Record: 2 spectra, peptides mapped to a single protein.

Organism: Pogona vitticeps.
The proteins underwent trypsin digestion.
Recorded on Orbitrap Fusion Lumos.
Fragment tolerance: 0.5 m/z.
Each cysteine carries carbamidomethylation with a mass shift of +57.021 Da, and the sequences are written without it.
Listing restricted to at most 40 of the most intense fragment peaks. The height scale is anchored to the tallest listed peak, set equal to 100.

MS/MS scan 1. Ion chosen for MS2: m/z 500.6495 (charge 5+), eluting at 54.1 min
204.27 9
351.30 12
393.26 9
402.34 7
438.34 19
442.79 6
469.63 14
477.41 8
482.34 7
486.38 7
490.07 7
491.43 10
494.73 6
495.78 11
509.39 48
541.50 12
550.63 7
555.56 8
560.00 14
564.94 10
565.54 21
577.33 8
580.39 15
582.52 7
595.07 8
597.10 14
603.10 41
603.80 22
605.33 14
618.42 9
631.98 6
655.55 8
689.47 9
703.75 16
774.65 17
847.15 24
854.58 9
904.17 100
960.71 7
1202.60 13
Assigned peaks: y2 = 204.27, y3 = 351.30, b7²⁺ = 402.34, y4 = 438.34, b8-H2O²⁺ = 442.79, y5-H2O = 491.43, y5 = 509.39, b14³⁺ = 541.50, b10²⁺ = 560.00, a5 = 577.33, y6 = 580.39, y11²⁺ = 582.52, b16³⁺ = 603.10, b5 = 605.33, b15²⁺ = 847.15, b16²⁺ = 904.17, b17²⁺ = 960.71
Best match: VCHAHPTVSEAFREANLAASFGK
Estimated confidence: 0.99

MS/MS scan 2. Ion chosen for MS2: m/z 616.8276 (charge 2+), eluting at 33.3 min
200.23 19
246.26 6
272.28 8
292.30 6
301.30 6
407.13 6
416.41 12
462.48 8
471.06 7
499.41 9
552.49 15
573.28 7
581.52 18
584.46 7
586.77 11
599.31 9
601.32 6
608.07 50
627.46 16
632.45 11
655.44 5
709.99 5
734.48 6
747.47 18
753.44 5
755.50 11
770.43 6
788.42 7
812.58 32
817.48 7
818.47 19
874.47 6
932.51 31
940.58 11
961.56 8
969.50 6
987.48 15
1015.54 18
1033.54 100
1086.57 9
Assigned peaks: b2 = 200.23, y2 = 246.26, b3 = 301.30, y4 = 416.41, a6 = 573.28, y11²⁺ = 581.52, b6-NH3 = 584.46, b6 = 601.32, p-H2O²⁺ = 608.07, y6 = 632.45, y7 = 747.47, b8 = 817.48, y8 = 818.47, b9 = 874.47, y9 = 932.51, b10-H2O = 969.50, b10 = 987.48, y10-H2O = 1015.54, y10 = 1033.54, b11 = 1086.57
Best match: AKTNADTDGLVK
Estimated confidence: 0.99

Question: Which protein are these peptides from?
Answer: Dihydrolipoyl dehydrogenase (DLD, A0A6J0SFW3).

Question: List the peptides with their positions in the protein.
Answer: AKTNADTDGLVK (428-439), VCHAHPTVSEAFREANLAASFGK (482-504).

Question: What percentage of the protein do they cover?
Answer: Covered: 35 of 508 residues = 7%.